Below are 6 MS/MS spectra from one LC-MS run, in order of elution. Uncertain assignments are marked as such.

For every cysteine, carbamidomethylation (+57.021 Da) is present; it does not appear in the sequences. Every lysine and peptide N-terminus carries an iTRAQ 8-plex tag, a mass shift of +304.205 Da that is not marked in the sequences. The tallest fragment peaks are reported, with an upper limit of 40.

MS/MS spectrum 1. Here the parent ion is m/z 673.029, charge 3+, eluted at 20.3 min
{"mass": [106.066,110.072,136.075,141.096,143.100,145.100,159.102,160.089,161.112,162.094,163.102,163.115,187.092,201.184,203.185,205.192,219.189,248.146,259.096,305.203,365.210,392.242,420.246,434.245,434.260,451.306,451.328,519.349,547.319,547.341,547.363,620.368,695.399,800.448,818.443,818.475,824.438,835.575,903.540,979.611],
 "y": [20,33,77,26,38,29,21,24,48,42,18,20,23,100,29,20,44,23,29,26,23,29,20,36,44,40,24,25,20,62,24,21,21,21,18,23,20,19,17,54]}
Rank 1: none found

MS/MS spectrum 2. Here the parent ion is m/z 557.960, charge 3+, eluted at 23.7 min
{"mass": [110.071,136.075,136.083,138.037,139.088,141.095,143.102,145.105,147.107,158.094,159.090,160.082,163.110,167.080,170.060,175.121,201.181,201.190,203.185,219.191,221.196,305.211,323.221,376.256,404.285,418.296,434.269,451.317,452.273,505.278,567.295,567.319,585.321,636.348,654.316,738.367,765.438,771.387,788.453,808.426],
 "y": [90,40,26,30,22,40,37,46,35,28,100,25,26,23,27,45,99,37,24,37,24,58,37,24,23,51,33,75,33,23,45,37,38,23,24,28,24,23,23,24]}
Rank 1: MSIEVGPSSFASR (prob. 60%); else MSTNSETATVVAR selected as M+1 (prob. 5%); else other (prob. 35%)
The fragments do not clearly separate these candidates.
Fragment matches, assuming the first:
- y1-NH3, 158.094
- y1, 175.121
- whole tag, 305.211
- b2-H2O, 505.278
- y5, 567.295
- y6, 654.316

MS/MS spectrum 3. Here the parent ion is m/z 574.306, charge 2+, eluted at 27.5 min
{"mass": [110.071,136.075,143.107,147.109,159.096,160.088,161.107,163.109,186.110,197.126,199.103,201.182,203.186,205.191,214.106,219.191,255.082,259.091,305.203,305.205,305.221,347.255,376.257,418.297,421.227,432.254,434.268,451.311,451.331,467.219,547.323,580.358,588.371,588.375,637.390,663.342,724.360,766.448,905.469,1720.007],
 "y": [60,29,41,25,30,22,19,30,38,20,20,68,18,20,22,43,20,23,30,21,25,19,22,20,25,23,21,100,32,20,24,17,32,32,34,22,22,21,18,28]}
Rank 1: unknown

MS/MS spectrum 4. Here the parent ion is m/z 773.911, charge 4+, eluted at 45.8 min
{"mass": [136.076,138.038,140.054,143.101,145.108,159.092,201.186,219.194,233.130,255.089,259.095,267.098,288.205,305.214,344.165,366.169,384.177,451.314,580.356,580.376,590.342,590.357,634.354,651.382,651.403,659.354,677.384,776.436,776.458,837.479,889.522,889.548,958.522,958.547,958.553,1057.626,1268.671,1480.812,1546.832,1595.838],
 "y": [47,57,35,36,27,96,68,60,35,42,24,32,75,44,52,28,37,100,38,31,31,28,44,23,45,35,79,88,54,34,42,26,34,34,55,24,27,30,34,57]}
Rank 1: no peptide assigned

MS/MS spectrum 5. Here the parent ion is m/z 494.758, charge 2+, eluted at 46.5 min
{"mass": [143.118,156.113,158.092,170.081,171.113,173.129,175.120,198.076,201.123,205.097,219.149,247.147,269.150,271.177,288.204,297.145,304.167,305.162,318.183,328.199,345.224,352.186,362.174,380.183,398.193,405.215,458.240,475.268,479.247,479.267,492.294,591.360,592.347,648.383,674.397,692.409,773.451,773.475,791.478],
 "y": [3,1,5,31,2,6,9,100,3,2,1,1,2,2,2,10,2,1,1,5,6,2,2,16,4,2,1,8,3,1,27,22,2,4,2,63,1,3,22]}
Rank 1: no peptide assigned

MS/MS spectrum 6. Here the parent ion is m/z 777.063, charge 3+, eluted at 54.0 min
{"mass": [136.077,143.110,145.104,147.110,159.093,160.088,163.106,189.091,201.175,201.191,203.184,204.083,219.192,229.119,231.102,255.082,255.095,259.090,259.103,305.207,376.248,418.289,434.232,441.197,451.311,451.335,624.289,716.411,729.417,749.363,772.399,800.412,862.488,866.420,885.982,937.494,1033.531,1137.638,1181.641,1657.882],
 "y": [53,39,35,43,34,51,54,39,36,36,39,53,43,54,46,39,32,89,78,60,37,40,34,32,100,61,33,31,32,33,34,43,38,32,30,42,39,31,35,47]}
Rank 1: not identified

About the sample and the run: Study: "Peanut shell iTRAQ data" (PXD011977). Sample: Arachis hypogaea. Conditions of this sample: run type: fraction series; material: shell; extract: high-pH reversed-phase peptide fraction; itraq channels: mixed treatment conditions. Digestion protease: trypsin. Mass spectrometer: TripleTOF 5600.